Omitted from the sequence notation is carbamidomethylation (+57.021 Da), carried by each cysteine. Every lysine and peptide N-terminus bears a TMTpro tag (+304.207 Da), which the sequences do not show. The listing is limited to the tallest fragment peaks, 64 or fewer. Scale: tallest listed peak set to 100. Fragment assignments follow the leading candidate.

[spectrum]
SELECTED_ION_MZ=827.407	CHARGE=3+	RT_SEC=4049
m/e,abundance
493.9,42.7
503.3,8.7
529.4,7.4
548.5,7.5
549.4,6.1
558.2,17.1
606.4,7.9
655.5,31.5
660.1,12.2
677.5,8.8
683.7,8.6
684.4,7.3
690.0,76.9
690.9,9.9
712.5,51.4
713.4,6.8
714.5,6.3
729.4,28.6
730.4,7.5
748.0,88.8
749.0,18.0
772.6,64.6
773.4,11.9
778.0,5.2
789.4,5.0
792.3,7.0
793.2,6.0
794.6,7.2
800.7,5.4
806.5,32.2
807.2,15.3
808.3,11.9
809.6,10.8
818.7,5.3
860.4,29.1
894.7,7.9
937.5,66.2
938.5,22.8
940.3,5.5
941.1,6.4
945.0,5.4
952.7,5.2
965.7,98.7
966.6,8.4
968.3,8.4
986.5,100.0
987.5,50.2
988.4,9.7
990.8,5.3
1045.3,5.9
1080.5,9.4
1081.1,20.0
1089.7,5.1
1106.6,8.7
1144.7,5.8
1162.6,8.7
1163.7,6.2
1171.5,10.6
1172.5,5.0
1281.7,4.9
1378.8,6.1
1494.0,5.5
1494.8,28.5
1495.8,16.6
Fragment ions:
y4	503.3
y6 +PE	729.4
y8 +PC	986.5
y8^2+	493.9
y9^2+ +A	529.4
y10^2+ +G	558.2
y11 +G	1171.5
y12^2+ +F	660.1
y14^2+ +PQ	772.6
b3 +MIQ	677.5
b5 +ME	937.5
b7 +PQ	1162.6
b8^2+ +F	655.5
b9^2+ +G	683.7
b10^2+ +G	712.5
b11 +A	1494.8
b11^2+	748.0
b17^2+	1089.7
b17-18^2+	1080.5
a8	1281.7
y6 M+1	730.4
b5 M+1	938.5
y8 M+1	987.5
b7 M+1	1163.7
y11 M+1	1172.5
b11 M+1	1495.8
What it could be:
1) MIQMEPQFGGAPCPETVQR | 0.99
PTMs: only the fixed ones
Elemental formula: C100[13C]7H171N27[15N]2O32S3
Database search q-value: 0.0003
Protein's organism: Homo sapiens
Order taken from the database: M1-Q3, M4-E5, P6-Q7, P12-C13, P14-E15, T16-V17, Q18-R19

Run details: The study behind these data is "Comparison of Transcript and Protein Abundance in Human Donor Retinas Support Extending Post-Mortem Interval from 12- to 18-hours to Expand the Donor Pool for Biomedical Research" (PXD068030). Species of origin: Homo sapiens. Experimental condition: material: retina (macular punch inferior to fovea); mixed in multiplex: post-mortem interval 12 h and 18 h, 7 donors; fraction: high pH fraction 23% acetonitrile. Enzyme used for proteolysis: trypsin. The measurements used Orbitrap Eclipse as the mass spectrometer and CID for fragmentation. Fragments were measured at unit resolution, so match them within 0.5 m/z.